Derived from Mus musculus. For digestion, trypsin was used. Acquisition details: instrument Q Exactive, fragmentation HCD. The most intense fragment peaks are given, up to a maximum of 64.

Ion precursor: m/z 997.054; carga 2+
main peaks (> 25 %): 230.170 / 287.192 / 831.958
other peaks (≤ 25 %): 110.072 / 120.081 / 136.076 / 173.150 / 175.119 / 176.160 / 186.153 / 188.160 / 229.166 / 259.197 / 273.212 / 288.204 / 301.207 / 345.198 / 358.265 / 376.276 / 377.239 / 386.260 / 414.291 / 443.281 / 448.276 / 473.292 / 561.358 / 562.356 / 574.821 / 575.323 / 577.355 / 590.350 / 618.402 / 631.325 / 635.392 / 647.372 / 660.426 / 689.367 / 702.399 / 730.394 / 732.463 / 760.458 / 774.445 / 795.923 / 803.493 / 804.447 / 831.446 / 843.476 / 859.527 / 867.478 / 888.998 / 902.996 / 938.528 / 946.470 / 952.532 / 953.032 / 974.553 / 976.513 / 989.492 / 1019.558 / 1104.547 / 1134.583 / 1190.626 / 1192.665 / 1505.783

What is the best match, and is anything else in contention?
[+229.1629]-GVGFGLVDSEK[+229.1629]DAAVA
How sure: confident

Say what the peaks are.
m/z 120.081: Imm-F
m/z 230.170: cleaved tag
m/z 259.197: a1
m/z 287.192: b1
m/z 358.265: a2
m/z 386.260: b2
m/z 443.281: b3
m/z 473.292: internal K[+229.1629]D
m/z 562.356: a4
m/z 590.350: b4
m/z 647.372: b5
m/z 689.367: internal DSEK[+229.1629]
m/z 732.463: a6
m/z 760.458: b6
m/z 774.445: b11^2
m/z 831.958: b12^2
m/z 859.527: b7
m/z 867.478: b13^2
m/z 902.996: b14^2
m/z 952.532: b15^2
m/z 953.032: b15^2 isotope
m/z 974.553: b8
m/z 1019.558: y8
m/z 1134.583: y9
m/z 1190.626: b10

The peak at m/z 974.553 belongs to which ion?
For m/z 974.553, the assignment is b8: the first 8 residues (GVGFGLVD), charge 1+.